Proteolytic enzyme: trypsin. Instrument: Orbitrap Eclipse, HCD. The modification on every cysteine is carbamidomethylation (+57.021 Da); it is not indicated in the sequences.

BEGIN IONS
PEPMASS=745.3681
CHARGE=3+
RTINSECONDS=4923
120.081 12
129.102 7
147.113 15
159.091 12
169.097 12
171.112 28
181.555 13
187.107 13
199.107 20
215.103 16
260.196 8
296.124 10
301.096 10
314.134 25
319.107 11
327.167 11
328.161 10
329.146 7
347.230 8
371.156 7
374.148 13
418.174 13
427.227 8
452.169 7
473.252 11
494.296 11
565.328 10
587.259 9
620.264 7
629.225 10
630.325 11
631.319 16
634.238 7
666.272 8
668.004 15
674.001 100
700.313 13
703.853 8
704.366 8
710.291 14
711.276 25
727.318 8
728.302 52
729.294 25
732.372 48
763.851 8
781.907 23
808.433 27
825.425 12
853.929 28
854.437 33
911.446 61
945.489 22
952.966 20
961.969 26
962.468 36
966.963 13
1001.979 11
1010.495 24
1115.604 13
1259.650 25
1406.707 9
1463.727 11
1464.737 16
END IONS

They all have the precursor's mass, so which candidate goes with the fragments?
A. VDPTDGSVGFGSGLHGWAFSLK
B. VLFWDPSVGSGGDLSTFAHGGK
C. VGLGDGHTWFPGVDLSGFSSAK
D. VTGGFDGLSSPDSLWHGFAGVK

Result: A, VDPTDGSVGFGSGLHGWAFSLK. Matching b and y ions: 22 for A, 1 for B, 2 for C and 1 for D.

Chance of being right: 0.99
Ions assigned: 120.081 imm F; 129.102 y(1)-H2O; 147.113 y(1); 159.091 imm W; 171.112 internal GL; 187.107 a(2); 199.107 internal PT; 215.103 b(2); 260.196 y(2); 296.124 internal DPT-H2O; 314.134 internal DPT; 347.230 y(3); 371.156 internal PTDG; 473.252 y(8)++; 494.296 y(4); 565.328 y(5); 630.325 y(12)++; 674.001 y(20)+++; 703.853 y(13)++; 732.372 y(14)++; 781.907 y(15)++; 808.433 y(7); 825.425 y(16)++; 853.929 y(17)++; 854.437 y(17)++ 13C; 911.446 y(18)++; 945.489 y(8); 952.966 y(19)-H2O++; 961.969 y(19)++; 962.468 y(19)++ 13C; 1001.979 y(20)-NH3++; 1010.495 y(20)++; 1115.604 y(10); 1259.650 y(12); 1406.707 y(13); 1463.727 y(14); 1464.737 y(14) 13C